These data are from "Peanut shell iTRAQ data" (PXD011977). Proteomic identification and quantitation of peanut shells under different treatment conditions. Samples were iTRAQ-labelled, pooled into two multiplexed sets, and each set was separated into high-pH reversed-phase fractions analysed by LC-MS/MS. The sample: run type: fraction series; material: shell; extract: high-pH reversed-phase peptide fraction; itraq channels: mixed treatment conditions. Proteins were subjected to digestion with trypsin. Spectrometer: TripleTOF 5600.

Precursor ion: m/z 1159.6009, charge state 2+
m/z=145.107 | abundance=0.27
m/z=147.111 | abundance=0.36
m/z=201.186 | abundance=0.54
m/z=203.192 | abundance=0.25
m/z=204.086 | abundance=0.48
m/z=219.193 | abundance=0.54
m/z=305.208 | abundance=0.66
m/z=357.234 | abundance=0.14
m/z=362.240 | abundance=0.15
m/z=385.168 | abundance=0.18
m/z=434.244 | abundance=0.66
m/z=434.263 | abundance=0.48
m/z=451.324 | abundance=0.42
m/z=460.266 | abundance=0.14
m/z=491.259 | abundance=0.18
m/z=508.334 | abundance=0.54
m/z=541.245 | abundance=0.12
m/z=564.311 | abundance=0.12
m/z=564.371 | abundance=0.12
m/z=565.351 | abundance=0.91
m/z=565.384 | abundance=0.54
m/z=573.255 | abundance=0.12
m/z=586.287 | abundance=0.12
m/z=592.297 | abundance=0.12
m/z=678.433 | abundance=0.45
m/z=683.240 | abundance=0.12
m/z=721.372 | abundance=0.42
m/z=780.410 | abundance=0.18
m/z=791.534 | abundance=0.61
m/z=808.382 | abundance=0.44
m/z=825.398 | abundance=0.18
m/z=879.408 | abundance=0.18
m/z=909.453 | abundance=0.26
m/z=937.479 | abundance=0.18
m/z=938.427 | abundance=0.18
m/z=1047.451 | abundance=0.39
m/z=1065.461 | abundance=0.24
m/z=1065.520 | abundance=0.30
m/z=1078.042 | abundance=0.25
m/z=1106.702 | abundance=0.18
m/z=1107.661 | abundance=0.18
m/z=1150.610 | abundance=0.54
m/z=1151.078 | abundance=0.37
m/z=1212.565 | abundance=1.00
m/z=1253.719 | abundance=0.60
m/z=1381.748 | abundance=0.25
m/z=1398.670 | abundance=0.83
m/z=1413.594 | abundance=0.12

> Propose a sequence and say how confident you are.
[iTRAQ8plex]-EGTESEQFWELLGGK[iTRAQ8plex]
Reliability: near certain, 99%
Runners-up: none found

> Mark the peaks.
b1	434.26
y1	451.32
y2	508.33
y3	565.35
y4	678.43
b4	721.37
y5	791.53
b7	1065.52
parent-H2O++	1150.61
parent-NH3++	1151.08
b8	1212.57
y8	1253.72
b9	1398.67

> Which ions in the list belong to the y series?
y1, y2, y3, y4, y5 and y8.

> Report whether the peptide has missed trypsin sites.
It has none.

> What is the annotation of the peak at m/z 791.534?
Peak m/z 791.534 -> y5: the last 5 residues (LLGGK), charge 1+.

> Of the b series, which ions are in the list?
b1, b4, b7, b8 and b9.